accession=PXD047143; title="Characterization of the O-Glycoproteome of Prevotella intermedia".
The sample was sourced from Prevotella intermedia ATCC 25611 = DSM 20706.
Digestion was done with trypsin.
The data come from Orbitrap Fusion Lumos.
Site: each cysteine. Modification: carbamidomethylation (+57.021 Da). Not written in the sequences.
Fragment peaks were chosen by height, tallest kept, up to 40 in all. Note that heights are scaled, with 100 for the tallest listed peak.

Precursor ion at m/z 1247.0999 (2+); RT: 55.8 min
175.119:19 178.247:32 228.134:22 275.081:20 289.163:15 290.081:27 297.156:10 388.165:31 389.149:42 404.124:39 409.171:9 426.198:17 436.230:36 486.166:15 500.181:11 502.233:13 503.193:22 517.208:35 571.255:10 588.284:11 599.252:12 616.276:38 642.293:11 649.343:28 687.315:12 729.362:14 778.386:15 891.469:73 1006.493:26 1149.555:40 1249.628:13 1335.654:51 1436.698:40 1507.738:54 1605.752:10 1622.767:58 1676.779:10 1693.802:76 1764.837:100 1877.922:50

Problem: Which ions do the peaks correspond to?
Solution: 175.119: y1 +R, 289.163: y2 +N, 436.230: y3 +F, 649.343: y5 +NV, 778.386: y6 +E, 891.469: y7 +L, 1006.493: y8 +D, 1149.555: y9 +E[+14.0157], 1335.654: y11 +SV, 1436.698: y12 +T, 1507.738: y13 +A, 1622.767: y14 +D, 1693.802: y15 +A, 1764.837: y16 +A, 1877.922: y17 +I, 228.134: b2 +LN, 388.165: b3 +C, 517.208: b4 +E, 616.276: b5 +V, 729.362: b6 +I, 1605.752: y14-NH3, 1676.779: y15-NH3, 500.181: b4-NH3, 599.252: b5-NH3, 588.284: a5, 275.081: int. NC, 290.081: int. CE, 389.149: int. CEV, 404.124: int. NCE, 502.233: int. CEVI, 503.193: int. NCEV

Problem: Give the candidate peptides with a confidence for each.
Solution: LNCEVIAADATSVE[+14.0157]DLENVFNR [probable]

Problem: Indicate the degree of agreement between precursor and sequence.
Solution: 0.0 ppm, based on a calculated m/z of 1247.0999.